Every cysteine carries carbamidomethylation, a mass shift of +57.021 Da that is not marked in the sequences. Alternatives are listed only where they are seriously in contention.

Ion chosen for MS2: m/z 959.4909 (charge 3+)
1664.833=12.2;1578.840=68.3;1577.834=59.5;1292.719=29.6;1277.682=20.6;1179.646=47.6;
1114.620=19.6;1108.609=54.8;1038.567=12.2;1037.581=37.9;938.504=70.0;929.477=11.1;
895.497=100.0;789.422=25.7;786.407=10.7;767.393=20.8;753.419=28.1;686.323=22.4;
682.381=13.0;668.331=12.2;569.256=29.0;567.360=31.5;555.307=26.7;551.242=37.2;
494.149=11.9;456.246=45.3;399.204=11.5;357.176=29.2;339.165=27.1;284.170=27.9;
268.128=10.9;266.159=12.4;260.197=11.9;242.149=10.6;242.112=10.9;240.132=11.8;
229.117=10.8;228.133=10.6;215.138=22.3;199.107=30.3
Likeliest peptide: ETPTSAVVNANQSPGMLAAVNAADLAVHK (prob. 90%)
Modified residues: none | Molecular formula: C122H202N36O42S | Calculated mass: 2875.4498 Da | Precursor error: +0.4 ppm | Matched intensity: 70% | Cleavages seen: 11 of 28 | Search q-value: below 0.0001 | Source protein: Uncharacterized protein (PTTT1_LOCUS14471, A0A8J9S3H2) | Residues: 128-156 | Measured neutral mass: 2875.451 Da | Stretches of unproven order: E1-V7, V8-S13, P14-M16, N21-A22, L25-V27, H28-K29
Peak identities:
199.11 → internal-TP
229.12 → internal-DL
242.11 → internal-SPG
242.15 → internal-AAV
266.16 → y2-H2O
284.17 → y2
357.18 → internal-PTSA
399.20 → internal-PGML
456.25 → internal-PTSAV
555.31 → internal-PTSAVV
567.36 → y5
569.26 → b6-H2O
668.33 → b7-H2O
682.38 → y6
686.32 → b7
753.42 → y7
767.39 → b8-H2O
789.42 → y16++
938.50 → y9
1037.58 → y10
1108.61 → y11
1179.65 → y12
1292.72 → y13
1577.83 → y16
1578.84 → y16 isotope

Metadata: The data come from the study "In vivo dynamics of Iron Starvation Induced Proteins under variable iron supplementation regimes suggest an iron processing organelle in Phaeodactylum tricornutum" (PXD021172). Sample: Phaeodactylum tricornutum. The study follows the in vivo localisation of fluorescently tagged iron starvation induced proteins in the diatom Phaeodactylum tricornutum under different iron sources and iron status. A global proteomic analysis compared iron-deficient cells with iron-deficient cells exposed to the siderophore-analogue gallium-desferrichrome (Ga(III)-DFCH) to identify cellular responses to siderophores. Sample conditions: material: cells. The peptides come from proteins digested with trypsin. MS used: Q Exactive Plus.